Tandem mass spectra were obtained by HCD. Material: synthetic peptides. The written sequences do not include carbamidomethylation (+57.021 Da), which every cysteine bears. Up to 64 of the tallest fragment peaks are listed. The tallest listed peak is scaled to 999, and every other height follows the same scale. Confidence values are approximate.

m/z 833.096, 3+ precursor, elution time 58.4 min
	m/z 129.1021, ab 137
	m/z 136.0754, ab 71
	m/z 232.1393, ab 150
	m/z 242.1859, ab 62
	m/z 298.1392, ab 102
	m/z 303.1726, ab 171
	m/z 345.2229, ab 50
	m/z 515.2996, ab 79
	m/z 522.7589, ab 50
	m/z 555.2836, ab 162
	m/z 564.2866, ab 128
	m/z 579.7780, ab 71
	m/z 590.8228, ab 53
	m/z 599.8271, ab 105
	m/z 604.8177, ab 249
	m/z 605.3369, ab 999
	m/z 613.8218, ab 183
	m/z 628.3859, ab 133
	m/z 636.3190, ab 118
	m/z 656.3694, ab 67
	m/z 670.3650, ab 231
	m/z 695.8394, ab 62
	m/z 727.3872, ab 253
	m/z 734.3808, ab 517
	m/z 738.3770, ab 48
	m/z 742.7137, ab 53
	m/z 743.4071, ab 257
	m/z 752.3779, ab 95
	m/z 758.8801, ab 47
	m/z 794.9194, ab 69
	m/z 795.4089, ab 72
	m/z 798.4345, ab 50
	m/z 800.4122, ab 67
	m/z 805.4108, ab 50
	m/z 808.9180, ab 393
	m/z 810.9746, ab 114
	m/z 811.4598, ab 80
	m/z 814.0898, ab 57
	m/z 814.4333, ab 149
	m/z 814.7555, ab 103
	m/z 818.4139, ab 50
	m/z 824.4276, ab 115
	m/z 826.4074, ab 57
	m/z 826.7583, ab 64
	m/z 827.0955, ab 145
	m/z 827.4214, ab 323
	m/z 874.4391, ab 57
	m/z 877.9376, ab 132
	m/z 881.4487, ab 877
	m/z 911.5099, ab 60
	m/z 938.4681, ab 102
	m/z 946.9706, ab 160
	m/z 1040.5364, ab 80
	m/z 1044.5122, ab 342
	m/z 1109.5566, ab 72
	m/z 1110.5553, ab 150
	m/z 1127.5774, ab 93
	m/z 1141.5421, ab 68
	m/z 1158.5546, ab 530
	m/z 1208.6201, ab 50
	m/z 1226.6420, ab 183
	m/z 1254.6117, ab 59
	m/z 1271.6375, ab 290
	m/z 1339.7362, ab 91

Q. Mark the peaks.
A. [(232.1393, "y2"), (345.2229, "y3"), (605.3369, "y5"), (303.1726, "y5^2"), (734.3808, "y6"), (881.4487, "y7"), (1044.5122, "y8"), (522.7589, "y8^2"), (1158.5546, "y9"), (579.7780, "y9^2"), (1271.6375, "y10"), (636.3190, "y10^2"), (877.9376, "y15^2"), (242.1859, "b2"), (515.2996, "b4"), (628.3859, "b5"), (743.4071, "b6"), (1040.5364, "b9"), (1127.5774, "b10"), (564.2866, "b10^2"), (1226.6420, "b11"), (613.8218, "b11^2"), (1339.7362, "b12"), (670.3650, "b12^2"), (727.3872, "b13^2"), (808.9180, "b14^2"), (946.9706, "b16^2"), (1254.6117, "y10-NH3"), (1109.5566, "b10-H2O"), (1110.5553, "b10-NH3"), (555.2836, "b10-H2O^2"), (1208.6201, "b11-H2O"), (604.8177, "b11-H2O^2"), (800.4122, "b14-NH3^2"), (938.4681, "b16-NH3^2"), (827.0955, "parent-H2O^3"), (827.4214, "parent-NH3^3"), (298.1392, "internal-PAE"), (136.0754, "Y immonium")]

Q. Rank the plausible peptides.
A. LKCLLDPAESVLNYFEPYLGR (confidence 0.99)

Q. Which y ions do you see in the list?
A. y2, y3, y5, y6, y7, y8, y9, y10 and y15.